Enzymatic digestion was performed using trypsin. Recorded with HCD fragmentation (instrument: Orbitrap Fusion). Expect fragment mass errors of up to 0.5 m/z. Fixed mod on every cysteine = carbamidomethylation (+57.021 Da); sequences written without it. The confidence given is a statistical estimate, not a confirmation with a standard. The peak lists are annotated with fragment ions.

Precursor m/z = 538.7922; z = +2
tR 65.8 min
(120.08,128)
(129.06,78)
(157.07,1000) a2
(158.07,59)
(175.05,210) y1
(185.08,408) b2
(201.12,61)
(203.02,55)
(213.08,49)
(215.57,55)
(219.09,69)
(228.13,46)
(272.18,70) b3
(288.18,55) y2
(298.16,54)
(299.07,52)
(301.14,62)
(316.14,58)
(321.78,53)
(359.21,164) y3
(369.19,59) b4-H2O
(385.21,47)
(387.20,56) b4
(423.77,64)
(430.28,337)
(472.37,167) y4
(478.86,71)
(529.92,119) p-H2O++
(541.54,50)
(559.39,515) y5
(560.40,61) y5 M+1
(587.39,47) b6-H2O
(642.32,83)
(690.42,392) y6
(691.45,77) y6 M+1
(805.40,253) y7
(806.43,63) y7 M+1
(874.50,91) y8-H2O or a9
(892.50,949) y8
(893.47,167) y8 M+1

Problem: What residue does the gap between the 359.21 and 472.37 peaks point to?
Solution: The observed gap, 113.16, agrees with the residue mass of leucine or isoleucine (L/I), 113.08.

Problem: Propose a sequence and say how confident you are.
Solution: ALSDMSLALR
Assignment confidence: confident

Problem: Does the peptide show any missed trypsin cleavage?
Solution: No missed cleavages.

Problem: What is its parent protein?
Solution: histidine kinase (N4G62_01240, A0ABU5LL44, Sphingomonas sanguinis), residues 279 to 288; the same sequence is also encoded elsewhere (other genes: 4).

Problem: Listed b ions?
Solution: b2, b3 and b4.